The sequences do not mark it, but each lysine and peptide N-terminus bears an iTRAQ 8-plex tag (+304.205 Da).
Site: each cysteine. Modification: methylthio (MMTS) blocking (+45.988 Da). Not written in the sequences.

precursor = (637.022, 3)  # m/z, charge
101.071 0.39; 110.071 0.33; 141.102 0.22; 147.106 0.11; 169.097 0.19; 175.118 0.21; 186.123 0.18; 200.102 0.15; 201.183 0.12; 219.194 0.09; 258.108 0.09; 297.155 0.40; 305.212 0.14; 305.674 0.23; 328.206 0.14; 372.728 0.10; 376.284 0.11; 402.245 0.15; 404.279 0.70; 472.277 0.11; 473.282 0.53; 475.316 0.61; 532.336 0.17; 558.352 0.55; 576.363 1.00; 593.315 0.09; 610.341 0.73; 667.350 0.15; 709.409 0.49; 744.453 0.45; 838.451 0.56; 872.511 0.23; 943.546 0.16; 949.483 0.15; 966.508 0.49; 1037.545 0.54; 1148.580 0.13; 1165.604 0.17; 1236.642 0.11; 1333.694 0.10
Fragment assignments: 175.118 y1+ | 402.245 y3+ | 473.282 y4+ | 610.341 y5+ | 305.674 y5++ | 709.409 y6+ | 838.451 y7+ | 966.508 y8+ | 1037.545 y9+ | 1165.604 y10+ | 1236.642 y11+ | 1333.694 y12+ | 667.350 y12++ | 404.279 b1+ | 475.316 b2+ | 576.363 b3+ | 744.453 b5+ | 872.511 b6+ | 943.546 b7+ | 593.315 y5-NH3+ | 949.483 y8-NH3+ | 1148.580 y10-NH3+ | 558.352 b3-H2O+ | 376.284 a1+ | 141.102 internal PA-CO | 169.097 internal PA | 200.102 internal AQ | 258.108 internal QE | 297.155 internal PAQ | 101.071 immonium Q | 110.071 immonium H | 305.212 whole tag
Peptide call: VATPAQAQEVHANLR (confidence 99%)
Modified residues: only the fixed ones; Monoisotopic mass: 1908.0484 Da; Explained intensity: 91%; Bond coverage: 13 of 14; Observed mass: 1908.044 Da; Stretches of unproven order: N13-L14

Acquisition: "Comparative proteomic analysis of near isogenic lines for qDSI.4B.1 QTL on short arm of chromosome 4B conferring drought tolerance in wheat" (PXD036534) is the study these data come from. Sample from Triticum aestivum. Flag leaf protein extracted in SDS buffer, chloroform/methanol precipitated, trypsin digested, reduced/alkylated (TCEP/MMTS), iTRAQ 8-plex labelled and pooled; high-pH C18 fractionation into 12 fractions; nanoLC C18 on Q Exactive HF, data-dependent MS/MS. Sample details: strain: near-isogenic line pair qDSI.4B.1-8; material: flag leaf; time: 7 days after anthesis; fraction: 8. The protein sample was treated with trypsin for digestion. What were the spectra measured on? Q Exactive HF.